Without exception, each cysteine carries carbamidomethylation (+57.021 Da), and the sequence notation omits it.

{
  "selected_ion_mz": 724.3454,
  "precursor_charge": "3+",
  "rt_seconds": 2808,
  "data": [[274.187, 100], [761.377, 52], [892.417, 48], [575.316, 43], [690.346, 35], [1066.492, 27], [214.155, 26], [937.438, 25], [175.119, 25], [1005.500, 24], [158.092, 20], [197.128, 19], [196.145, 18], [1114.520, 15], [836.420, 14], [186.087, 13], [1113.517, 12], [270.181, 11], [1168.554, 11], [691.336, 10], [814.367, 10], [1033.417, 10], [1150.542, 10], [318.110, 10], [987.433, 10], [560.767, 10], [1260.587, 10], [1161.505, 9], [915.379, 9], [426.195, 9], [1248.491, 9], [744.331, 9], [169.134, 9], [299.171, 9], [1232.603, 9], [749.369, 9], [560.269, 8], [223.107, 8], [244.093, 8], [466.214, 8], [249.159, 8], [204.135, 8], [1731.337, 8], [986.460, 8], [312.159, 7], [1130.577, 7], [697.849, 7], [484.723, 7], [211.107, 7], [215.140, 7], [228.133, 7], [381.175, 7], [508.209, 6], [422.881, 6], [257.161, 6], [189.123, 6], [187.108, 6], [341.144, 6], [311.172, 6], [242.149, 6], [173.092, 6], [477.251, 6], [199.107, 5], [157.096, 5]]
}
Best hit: QISDSKGDTAYLMADVSDVR - probable, 90%
Elemental formula: C90H147N25O35S | Calculated monoisotopic mass: 2170.0212 Da | Explained intensity: 51% | Precursor neutral mass: 2170.014 Da | Order not fixed by the main ion series: Q1-I2, S3-A10, V16-D18
Peaks accounted for:
m/z 175.119: y1
m/z 274.187: y2
m/z 575.316: y5
m/z 690.346: y6
m/z 761.377: y7
m/z 892.417: y8
m/z 1005.500: y9
m/z 1168.554: y10
m/z 242.149: b2
m/z 158.092: y1-NH3
m/z 257.161: y2-NH3
m/z 1150.542: y10-H2O
m/z 311.172: b3-H2O
m/z 312.159: b3-NH3
m/z 426.195: b4-H2O
m/z 214.155: a2
m/z 173.092: internal TA
m/z 187.108: internal VS
m/z 318.110: internal MAD

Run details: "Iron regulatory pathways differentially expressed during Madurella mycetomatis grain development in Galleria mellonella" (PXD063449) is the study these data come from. The sample derives from Madurella mycetomatis. Mycelia grown 7 days in iron-deplete medium, ground in liquid nitrogen, SDS lysis, FASP tryptic digest; 250 ng peptides on Dionex RSLCnano with Q Exactive, 2 h 13 min gradient, Top15 DDA; Proteome Discoverer search. The sample: strain: MM55; material: mycelia; treatment: iron limitation; time: 7 days; medium: iron-deplete yeast nitrogen base with glucose and glutamine, pH 6.5; extract: SDS lysate, FASP tryptic digest. Protein cleavage by trypsin. Acquisition details: instrument Q Exactive, fragmentation HCD.